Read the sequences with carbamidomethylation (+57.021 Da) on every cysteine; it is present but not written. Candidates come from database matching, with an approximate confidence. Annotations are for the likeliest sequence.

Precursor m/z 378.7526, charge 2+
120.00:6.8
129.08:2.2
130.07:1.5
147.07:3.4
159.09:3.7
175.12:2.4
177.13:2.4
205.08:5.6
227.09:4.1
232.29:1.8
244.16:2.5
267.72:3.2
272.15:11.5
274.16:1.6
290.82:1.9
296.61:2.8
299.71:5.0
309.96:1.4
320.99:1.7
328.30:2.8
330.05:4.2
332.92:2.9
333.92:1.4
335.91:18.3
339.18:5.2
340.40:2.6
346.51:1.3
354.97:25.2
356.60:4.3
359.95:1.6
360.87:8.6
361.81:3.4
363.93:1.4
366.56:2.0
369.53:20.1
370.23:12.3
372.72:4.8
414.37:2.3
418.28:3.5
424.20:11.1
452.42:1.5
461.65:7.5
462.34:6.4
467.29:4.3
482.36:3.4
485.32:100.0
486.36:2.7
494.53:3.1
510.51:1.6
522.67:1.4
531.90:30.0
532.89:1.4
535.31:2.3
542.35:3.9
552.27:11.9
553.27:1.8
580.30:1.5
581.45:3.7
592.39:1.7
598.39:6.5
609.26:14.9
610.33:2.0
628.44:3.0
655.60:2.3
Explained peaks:
- y1 +K, 147.07
- y4 +PLK, 485.32
- y5 +I, 598.39
- b2 +TG, 159.09
- b3 +I, 272.15
- b5 +PL, 482.36
- y1-H2O, 129.08
- y5-NH3, 581.45
- a3, 244.16
- parent-H2O++, 369.53
- y4 isotope, 486.36
Putative IDs:
1) TGIPLKK - 0.99
PTMs: none; Chemical formula: C35H65N9O9; Precursor mass error: +0.2 ppm; Matched intensity: 38%; Backbone bonds with an ion: 4 of 6; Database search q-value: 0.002; Organism: Bacillus subtilis; Measured neutral mass: 755.491 Da; Residues whose order the peaks leave open: T1-G2, P4-L5

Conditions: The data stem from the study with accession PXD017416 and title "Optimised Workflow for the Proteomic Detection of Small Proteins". Species: Bacillus subtilis subsp. subtilis str. 168. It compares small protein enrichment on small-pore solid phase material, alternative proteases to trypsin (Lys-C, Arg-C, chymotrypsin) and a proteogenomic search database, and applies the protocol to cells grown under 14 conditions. Experimental condition: strain: 168 trp+; material: cells; extract: trypsin digest; method: LTQ Orbitrap Elite, CID. Proteolysis: trypsin. Fragmented by CID. The fragment scans are low resolution (about ±0.5 m/z).